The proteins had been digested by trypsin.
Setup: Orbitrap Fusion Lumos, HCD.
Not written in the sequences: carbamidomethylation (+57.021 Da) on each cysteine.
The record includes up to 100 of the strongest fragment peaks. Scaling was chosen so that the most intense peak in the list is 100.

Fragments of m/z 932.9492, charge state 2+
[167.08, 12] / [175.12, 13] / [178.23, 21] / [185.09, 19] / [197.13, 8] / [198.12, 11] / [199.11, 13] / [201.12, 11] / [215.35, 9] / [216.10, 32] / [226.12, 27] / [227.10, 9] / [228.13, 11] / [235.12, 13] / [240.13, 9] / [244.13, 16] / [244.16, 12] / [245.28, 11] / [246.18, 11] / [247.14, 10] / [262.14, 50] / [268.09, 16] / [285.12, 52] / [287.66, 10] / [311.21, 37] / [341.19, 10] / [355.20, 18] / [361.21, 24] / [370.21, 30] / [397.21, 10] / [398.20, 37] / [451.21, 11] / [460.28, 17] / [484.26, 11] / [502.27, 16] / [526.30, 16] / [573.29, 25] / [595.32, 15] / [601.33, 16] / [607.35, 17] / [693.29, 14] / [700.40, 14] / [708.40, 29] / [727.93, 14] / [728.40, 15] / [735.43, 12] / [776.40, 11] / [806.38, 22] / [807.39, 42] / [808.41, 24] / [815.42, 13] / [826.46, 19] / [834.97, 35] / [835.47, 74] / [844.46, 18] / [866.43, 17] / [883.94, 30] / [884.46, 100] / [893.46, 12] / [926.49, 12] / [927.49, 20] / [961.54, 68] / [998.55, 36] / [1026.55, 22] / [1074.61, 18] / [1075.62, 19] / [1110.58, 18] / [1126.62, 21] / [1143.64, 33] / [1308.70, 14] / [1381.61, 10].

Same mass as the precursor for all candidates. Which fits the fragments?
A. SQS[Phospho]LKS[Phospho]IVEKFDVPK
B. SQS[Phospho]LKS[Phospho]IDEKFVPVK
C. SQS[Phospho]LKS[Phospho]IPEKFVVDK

SQS[Phospho]LKS[Phospho]IPEKFVVDK, candidate C. Matched b and y ions by option: 4 for A, 4 for B and 8 for C.

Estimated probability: 0.95
Ions assigned:
* 961.54 = y8
* 285.12 = b3-H3PO4
* 262.14 = y2
* 398.20 = b4-H3PO4
* 1143.64 = y10-H3PO4
* 216.10 = b2
* 361.21 = y3
* 806.38 = b7-H3PO4
* 1075.62 = y9 iso1
* 355.20 = int. PEK
* 1074.61 = y9
* 607.35 = y5
* 460.28 = y4
* 502.27 = int. PEKF
* 601.33 = int. PEKFV
* 526.30 = b5-H3PO4
* 244.13 = y2-H2O
* 700.40 = int. PEKFVV
* 735.43 = y6